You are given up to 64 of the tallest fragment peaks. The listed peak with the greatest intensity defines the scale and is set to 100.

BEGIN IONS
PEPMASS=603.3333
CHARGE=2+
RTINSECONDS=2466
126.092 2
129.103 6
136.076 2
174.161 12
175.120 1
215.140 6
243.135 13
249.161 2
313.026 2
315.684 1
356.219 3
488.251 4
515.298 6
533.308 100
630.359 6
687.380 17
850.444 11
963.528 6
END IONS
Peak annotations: 126.092: imm K(ac)-NH3 | 136.076: imm Y | 175.120: y1 | 215.140: a2 | 243.135: b2 | 315.684: y5++ | 356.219: b3 | 515.298: y4-H2O | 533.308: y4 | 630.359: y5 | 687.380: y6 | 850.444: y7 | 963.528: y8
Leading candidate: LELYGPSK[Acetyl]TR (high, 99%)
Modifications: acetylation on K8; Theoretical neutral mass: 1204.6452 Da; Matched intensity: 87%; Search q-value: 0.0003; Organism: Saccharomyces cerevisiae; Neutral mass: 1204.652 Da; Order not fixed by the main ion series: L1-E2, S7-T9

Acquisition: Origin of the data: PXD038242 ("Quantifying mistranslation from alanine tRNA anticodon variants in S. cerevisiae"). In terms of species, the sample is from Saccharomyces cerevisiae. Proteolysis was carried out with trypsin. MS2 spectra: HCD, acquired on Orbitrap Eclipse.